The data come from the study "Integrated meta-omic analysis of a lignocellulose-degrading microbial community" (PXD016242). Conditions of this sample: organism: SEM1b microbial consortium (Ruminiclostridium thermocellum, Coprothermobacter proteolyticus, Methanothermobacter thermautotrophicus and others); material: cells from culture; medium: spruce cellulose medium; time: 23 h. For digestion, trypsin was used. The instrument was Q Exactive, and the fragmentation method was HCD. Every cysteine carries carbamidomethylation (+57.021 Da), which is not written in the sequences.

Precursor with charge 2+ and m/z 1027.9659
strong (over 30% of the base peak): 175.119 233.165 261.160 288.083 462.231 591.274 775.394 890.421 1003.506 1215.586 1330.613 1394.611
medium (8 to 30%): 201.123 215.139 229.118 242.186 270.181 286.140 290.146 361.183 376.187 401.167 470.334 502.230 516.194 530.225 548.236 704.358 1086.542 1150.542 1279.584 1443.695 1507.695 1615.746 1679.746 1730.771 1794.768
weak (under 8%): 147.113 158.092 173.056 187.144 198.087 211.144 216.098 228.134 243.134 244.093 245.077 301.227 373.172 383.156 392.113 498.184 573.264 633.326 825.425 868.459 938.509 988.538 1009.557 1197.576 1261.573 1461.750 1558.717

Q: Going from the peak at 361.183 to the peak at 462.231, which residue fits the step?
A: A difference of 101.048 is observed; it matches threonine (T), residue mass 101.048.

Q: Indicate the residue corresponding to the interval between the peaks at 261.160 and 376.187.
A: The distance between the peaks is 115.027, which fits the residue mass of aspartate (D), 115.027.

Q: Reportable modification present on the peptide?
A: Modified: yes (oxidation on M9).

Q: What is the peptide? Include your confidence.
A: FLDGDLDEM(ox)IDALETADR
Reliability: very strong
Lower-ranked matches: -

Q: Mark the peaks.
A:
y1-NH3: 158.092
internal DG: 173.056
y1: 175.119
internal LD-CO: 201.123
internal LE-CO: 215.139
internal LD: 229.118
a2: 233.165
internal LE: 243.134
internal DE: 245.077
b2: 261.160
internal LDG: 286.140
internal DGD: 288.083
y2: 290.146
y3: 361.183
b3: 376.187
internal DEM(ox): 392.113
internal LDGD: 401.167
y4: 462.231
b5-H2O: 530.225
b5: 548.236
y5-H2O: 573.264
y5: 591.274
y6: 704.358
y7: 775.394
y8: 890.421
y9: 1003.506
y10-CH4SO: 1086.542
y10: 1150.542
y11-CH4SO: 1215.586
y11-H2O: 1261.573
y11: 1279.584
y12-CH4SO: 1330.613
y12: 1394.611
y13-CH4SO: 1443.695
y13: 1507.695
y14-CH4SO: 1558.717
y15-CH4SO: 1615.746
y15: 1679.746
y16-CH4SO: 1730.771
y16: 1794.768

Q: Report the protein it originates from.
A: Peptide chain release factor 1 (prfA, B5Y8S6, Coprothermobacter proteolyticus), residues 332 to 349.

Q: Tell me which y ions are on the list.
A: y1, y2, y3, y4, y5, y6, y7, y8, y9, y10, y11, y12, y13, y15 and y16.

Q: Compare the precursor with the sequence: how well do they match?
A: +1.1 ppm, based on a calculated m/z of 1027.9648.